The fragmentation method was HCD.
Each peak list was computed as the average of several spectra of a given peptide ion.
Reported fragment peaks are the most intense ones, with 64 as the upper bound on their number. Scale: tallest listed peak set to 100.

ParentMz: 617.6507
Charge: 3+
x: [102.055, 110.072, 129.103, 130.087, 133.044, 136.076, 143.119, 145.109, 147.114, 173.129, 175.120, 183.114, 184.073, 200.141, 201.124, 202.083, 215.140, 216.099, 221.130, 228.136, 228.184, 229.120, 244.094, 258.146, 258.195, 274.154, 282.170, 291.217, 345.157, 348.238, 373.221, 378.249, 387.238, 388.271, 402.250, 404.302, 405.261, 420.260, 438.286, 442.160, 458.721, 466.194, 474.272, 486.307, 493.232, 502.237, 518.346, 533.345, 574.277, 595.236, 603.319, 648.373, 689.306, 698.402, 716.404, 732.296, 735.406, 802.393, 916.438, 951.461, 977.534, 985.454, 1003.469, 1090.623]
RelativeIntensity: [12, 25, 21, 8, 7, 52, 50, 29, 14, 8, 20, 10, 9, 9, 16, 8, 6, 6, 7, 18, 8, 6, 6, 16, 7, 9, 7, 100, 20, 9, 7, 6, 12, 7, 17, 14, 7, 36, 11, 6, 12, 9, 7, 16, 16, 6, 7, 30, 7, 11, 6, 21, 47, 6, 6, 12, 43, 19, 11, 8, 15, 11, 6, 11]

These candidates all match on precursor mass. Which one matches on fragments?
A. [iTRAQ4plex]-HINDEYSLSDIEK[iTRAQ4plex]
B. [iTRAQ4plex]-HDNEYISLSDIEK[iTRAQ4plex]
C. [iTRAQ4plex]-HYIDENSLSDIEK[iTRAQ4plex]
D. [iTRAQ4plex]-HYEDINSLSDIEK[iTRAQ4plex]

Chosen: D ([iTRAQ4plex]-HYEDINSLSDIEK[iTRAQ4plex]).

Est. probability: 99%
Matched peaks: y1 (291.217), y2 (420.260), y3 (533.345), y4 (648.373), y5 (735.406), b1 (282.170), b3 (574.277), b4 (689.306), b4²⁺ (345.157), b5 (802.393), b6 (916.438), b6²⁺ (458.721), b7 (1003.469), b7²⁺ (502.237), y2-H2O (402.250), b7-H2O (985.454), b7-H2O²⁺ (493.232), int(SL-CO) (173.129), int(SL-H2O) (183.114), int(NS-H2O) (184.073), int(IN-CO) (200.141), int(SL) (201.124), int(NS) (202.083), int(IN) (228.136), int(DI) (229.120), Imm-E (102.055), Imm-H (110.072), Imm-Y (136.076), intact tag (145.109)